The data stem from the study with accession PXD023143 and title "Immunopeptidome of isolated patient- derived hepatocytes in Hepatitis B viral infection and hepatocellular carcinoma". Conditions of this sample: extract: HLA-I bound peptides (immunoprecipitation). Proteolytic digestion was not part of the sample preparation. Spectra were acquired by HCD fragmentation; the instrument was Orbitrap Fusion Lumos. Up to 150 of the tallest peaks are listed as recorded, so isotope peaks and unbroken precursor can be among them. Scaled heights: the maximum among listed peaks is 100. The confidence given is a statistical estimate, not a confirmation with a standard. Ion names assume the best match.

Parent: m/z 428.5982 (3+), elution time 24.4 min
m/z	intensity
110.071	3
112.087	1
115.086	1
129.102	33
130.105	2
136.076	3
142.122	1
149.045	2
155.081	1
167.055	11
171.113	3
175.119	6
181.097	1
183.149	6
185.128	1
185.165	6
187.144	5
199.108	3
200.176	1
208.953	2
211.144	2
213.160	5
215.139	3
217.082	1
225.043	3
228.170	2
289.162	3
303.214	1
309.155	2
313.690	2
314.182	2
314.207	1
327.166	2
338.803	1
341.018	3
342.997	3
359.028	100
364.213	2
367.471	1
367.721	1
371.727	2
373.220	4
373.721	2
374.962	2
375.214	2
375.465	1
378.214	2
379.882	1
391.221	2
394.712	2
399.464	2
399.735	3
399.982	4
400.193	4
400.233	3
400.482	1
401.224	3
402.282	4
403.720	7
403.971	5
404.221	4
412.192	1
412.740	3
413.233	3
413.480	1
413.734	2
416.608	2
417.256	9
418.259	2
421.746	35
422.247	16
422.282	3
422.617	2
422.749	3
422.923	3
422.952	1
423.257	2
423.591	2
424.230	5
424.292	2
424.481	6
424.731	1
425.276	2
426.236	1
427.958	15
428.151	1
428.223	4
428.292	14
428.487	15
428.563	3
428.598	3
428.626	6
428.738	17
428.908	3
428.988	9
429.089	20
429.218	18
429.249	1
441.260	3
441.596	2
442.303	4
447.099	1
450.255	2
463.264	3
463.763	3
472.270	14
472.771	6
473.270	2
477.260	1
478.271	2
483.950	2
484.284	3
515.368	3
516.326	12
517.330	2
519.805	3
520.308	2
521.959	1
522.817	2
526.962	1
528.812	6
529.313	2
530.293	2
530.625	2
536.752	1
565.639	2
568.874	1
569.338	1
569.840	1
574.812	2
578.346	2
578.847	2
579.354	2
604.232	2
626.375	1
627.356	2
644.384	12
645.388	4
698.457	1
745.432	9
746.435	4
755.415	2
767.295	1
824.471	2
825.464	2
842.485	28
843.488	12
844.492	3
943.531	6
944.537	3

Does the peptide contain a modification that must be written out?
Negative.

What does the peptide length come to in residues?
Its length is 11 residues.

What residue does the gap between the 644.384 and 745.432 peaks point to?
The observed gap, 101.048, agrees with the residue mass of threonine (T), 101.048.

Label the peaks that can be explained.
175.119 is y1+, 289.162 is y2+, 417.256 is y3+, 516.326 is y4+, 644.384 is y5+, 745.432 is y6+, 373.220 is y6++, 842.485 is y7+, 421.746 is y7++, 943.531 is y8+, 472.270 is y8++, 528.812 is y9++, 578.346 is y10++, 228.170 is b2+, 442.303 is b4+, 627.356 is y5-NH3+, 314.182 is y5-NH3++, 364.213 is y6-H2O++, 824.471 is y7-H2O+, 825.464 is y7-NH3+, 412.740 is y7-H2O++, 413.233 is y7-NH3++, 463.264 is y8-H2O++, 519.805 is y9-H2O++, 569.338 is y10-H2O++, 211.144 is b2-NH3+, 424.292 is b4-H2O+, 425.276 is b4-NH3+, 200.176 is a2+, 422.923 is parent-NH3+++, 428.598 is parent+++, 309.155 is int PTQ-H2O, 314.207 is int VLT, 327.166 is int PTQ, 426.236 is int PTQV, 112.087 is immonium R-NH3, 373.721 is y6++ isotope, 413.734 is y7-NH3++ isotope, 418.259 is y3+ isotope, 422.247 is y7++ isotope, 422.749 is y7++ 2nd isotope, 423.257 is parent-NH3+++ isotope, 423.591 is parent-NH3+++ 2nd isotope, 463.763 is y8-H2O++ isotope, 472.771 is y8++ isotope, 473.270 is y8++ 2nd isotope, 517.330 is y4+ isotope, 520.308 is y9-H2O++ isotope, 529.313 is y9++ isotope, 569.840 is y10-H2O++ isotope, 578.847 is y10++ isotope, 579.354 is y10++ 2nd isotope, 645.388 is y5+ isotope, 746.435 is y6+ isotope, 843.488 is y7+ isotope, 844.492 is y7+ 2nd isotope, 944.537 is y8+ isotope

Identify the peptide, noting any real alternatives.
{"KVLTPTQVKNR": "very strong"}

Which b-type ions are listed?
b2 and b4.